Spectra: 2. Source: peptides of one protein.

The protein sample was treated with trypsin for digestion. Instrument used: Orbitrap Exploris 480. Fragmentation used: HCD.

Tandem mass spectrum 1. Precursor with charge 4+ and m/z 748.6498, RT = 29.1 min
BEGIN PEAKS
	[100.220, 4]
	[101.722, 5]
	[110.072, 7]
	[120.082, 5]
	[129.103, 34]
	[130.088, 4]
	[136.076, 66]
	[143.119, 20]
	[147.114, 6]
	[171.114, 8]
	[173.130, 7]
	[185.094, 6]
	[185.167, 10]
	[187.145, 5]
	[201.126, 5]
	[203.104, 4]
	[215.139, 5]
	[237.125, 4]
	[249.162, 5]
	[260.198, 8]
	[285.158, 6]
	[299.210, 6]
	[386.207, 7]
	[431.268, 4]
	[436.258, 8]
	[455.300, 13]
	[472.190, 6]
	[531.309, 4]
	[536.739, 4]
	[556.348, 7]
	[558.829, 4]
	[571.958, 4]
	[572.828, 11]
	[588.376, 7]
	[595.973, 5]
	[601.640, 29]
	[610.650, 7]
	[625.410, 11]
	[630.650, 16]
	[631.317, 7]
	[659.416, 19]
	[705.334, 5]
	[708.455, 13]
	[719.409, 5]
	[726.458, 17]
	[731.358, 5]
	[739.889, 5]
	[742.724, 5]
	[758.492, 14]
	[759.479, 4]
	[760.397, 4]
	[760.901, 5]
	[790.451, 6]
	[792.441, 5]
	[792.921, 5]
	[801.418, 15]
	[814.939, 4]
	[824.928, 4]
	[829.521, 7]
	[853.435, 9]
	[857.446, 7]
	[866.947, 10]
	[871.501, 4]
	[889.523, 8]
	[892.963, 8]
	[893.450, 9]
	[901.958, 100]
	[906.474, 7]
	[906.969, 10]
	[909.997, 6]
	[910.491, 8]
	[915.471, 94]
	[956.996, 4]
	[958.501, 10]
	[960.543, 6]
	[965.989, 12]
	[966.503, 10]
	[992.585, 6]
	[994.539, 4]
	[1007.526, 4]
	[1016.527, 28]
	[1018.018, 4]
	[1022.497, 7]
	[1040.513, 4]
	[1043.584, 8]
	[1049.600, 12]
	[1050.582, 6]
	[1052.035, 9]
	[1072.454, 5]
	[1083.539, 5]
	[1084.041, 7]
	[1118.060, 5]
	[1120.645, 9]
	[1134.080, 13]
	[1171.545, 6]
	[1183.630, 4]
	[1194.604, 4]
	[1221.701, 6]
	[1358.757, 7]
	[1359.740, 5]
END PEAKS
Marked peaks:
y1 147.114
y2 260.198
y3^2 187.145
y5 588.376
y6 659.416
y7 758.492
y8 829.521
y9 992.585
y10 1049.600
y11 1120.645
y12 1221.701
y13 1358.757
y16^2 801.418
y17^2 866.947
y18^2 915.471
y18^3 610.650
y19^2 965.989
y20^2 1016.527
y21^2 1052.035
b2 171.114
b3 299.210
b5 455.300
b7 625.410
b8 726.458
b9 889.523
b10 960.543
b11^2 531.309
y1-18 129.103
y1-17 130.088
y16-17^2 792.921
y18-18^2 906.474
y18-17^2 906.969
y19-18^2 956.996
y20-18^2 1007.526
b8-18 708.455
b9-18 871.501
b9-18^2 436.258
b11-18 1043.584
b12-18^2 572.828
a2 143.119
internal-TT-18 185.094
internal-TT 203.104
internal-LT 215.139
internal-VATN 386.207
internal-PMGAD 472.190
Imm-H 110.072
Imm-Y 136.076
Best match: AVKGVGLTYATTPMGADHTAGYAVATNILK (prob. 99%)

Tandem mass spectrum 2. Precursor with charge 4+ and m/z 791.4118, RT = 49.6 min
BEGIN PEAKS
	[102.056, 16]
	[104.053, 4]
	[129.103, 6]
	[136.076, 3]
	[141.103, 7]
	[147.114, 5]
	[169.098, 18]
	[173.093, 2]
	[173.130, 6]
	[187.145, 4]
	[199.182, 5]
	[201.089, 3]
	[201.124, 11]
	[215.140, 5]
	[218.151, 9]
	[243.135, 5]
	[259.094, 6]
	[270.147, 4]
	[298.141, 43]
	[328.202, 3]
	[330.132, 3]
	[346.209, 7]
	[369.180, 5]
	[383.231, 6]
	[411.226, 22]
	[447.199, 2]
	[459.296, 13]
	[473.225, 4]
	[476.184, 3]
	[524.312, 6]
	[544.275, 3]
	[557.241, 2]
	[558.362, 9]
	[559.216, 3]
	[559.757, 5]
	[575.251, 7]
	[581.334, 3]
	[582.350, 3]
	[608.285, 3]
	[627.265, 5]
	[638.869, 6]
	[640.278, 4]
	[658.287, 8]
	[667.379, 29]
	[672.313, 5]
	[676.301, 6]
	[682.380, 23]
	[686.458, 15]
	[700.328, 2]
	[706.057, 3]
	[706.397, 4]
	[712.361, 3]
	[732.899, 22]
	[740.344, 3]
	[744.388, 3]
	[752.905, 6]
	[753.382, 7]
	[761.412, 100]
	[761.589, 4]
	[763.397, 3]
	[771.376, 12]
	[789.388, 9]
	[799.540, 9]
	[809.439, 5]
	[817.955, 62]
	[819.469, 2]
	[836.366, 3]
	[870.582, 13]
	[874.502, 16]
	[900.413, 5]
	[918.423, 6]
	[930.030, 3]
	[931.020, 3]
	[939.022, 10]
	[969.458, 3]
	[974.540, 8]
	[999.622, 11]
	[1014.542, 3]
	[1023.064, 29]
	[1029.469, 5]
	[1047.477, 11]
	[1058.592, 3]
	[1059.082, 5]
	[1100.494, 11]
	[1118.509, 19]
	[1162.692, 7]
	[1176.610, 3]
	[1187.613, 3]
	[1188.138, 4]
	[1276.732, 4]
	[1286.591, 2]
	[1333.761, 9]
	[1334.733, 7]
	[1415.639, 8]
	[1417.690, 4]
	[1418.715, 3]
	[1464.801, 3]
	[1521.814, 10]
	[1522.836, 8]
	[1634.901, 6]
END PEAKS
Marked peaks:
y1 147.114
y2 218.151
y3 346.209
y4 459.296
y5 558.362
y6 686.458
y7 799.540
y8 870.582
y9 999.622
y10 1162.692
y11 1276.732
y11^2 638.869
y12 1333.761
y12^2 667.379
y13 1464.801
y13^2 732.899
y14 1521.814
y14^2 761.412
y15 1634.901
y15^2 817.955
y16^2 874.502
y17^2 939.022
y18^2 974.540
y19^2 1023.064
y19^3 682.380
y20^2 1058.592
y20^3 706.057
y22^2 1187.613
b2 201.124
b4 447.199
b6 575.251
b7 676.301
b8 789.388
b9 918.423
b10 1047.477
b11 1118.509
b13 1286.591
b14 1415.639
y1-18 129.103
y3-18 328.202
y14-17^2 752.905
y15-17^2 809.439
y19-17^2 1014.542
b6-18 557.241
b7-18 658.287
b8-18 771.376
b9-18 900.413
b10-18 1029.469
b11-18 1100.494
a2 173.130
internal-AP-28 141.103
internal-AP 169.098
internal-AT 173.093
internal-TI-28 187.145
internal-EA 201.089
internal-TI 215.140
internal-IE 243.135
internal-EE 259.094
internal-EAP 298.141
internal-EEA 330.132
internal-EAPA 369.180
internal-PAEI 411.226
internal-TIEE 473.225
internal-PAEII 524.312
internal-PAEIIG 581.334
Imm-E 102.056
Imm-M 104.053
Imm-Y 136.076
y20^3 M+1 706.397
Best match: VTMDGATIEEAPAEIIGMGNYEAIKVLQAK (prob. 98%)

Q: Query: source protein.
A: Aldehyde ferredoxin oxidoreductase (C3Y92_00790, A0A4V0YQC8, Solidesulfovibrio carbinolicus).

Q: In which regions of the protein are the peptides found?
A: VTMDGATIEEAPAEIIGMGNYEAIKVLQAK (120-149), AVKGVGLTYATTPMGADHTAGYAVATNILK (424-453).

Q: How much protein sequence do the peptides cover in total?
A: Of 575 residues, they cover 60 (10%).